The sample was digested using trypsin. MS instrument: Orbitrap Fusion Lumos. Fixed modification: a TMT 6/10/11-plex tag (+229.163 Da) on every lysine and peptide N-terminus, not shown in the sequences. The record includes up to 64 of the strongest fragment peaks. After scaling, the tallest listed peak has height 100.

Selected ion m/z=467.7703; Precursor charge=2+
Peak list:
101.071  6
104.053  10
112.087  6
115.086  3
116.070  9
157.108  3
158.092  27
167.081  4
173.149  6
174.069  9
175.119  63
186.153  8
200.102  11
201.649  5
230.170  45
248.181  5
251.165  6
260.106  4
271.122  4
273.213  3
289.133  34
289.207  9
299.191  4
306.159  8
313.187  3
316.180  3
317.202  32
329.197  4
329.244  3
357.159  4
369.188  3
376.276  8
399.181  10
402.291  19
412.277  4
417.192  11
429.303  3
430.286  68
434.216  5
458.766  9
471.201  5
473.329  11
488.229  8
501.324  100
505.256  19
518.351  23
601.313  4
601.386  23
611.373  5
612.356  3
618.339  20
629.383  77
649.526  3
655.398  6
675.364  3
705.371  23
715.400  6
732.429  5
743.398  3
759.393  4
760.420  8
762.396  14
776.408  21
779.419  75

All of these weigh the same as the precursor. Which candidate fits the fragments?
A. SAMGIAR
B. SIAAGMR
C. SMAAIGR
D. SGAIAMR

Result: B, SIAAGMR.

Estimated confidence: 95%
Fragment annotation:
* 501.324 = b3
* 629.383 = b5
* 430.286 = b2
* 175.119 = y1
* 230.170 = intact tag
* 289.133 = y2-NH3
* 317.202 = b1
* 158.092 = y1-NH3
* 601.386 = a5
* 618.339 = y6
* 402.291 = a2
* 505.256 = y5
* 473.329 = a3
* 200.102 = internal AAG
* 417.192 = y4-NH3
* 104.053 = immonium M
* 458.766 = p-H2O^2+
* 289.207 = a1
* 760.420 = b6
* 306.159 = y2
* 488.229 = y5-NH3
* 112.087 = immonium R-NH3
* 611.373 = b5-H2O
* 434.216 = y4
* 732.429 = a6
* 260.106 = internal AGM
* 601.313 = y6-NH3
* 412.277 = b2-H2O
* 313.187 = internal IAAG
* 157.108 = y1-H2O